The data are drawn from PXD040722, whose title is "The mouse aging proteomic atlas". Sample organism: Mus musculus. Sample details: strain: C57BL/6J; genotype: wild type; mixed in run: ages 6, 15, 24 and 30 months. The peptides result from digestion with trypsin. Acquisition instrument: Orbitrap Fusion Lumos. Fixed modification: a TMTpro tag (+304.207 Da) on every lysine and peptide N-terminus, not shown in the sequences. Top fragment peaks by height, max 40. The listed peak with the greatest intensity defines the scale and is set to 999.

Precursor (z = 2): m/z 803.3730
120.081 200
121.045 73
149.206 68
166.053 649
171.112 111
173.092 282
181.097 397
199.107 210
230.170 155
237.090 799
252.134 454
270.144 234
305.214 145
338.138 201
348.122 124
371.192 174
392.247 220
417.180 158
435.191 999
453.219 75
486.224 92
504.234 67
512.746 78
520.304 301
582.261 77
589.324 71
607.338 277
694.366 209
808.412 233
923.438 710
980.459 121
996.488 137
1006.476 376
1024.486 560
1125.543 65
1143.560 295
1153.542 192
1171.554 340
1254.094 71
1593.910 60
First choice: SQSSNDTFPTAM(+15.99)
ID confidence: 0.99
Modifications: oxidation on M12; Monoisotopic mass: 1604.7313 Da; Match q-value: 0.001; Source protein: Fumarate hydratase, mitochondrial (Fh, P97807); Taxon: Mus musculus; Precursor neutral mass: 1604.731 Da; Peptide ends: one end was not made by the enzyme
Annotated peaks: 166.053 [y1], 237.090 [y2], 338.138 [y3], 435.191 [y4], 582.261 [y5], 392.247 [b1], 520.304 [b2], 607.338 [b3], 694.366 [b4], 808.412 [b5], 923.438 [b6], 1024.486 [b7], 1171.554 [b8], 173.092 [y2-CH4SO], 371.192 [y4-CH4SO], 417.180 [y4-H2O], 589.324 [b3-H2O], 1006.476 [b7-H2O], 1153.542 [b8-H2O], 996.488 [a7], 1143.560 [a8], 171.112 [PT-CO internal], 181.097 [PT-H2O internal], 199.107 [PT internal], 252.134 [PTA-H2O internal], 270.144 [PTA internal], 120.081 [immonium F], 305.214 [intact tag]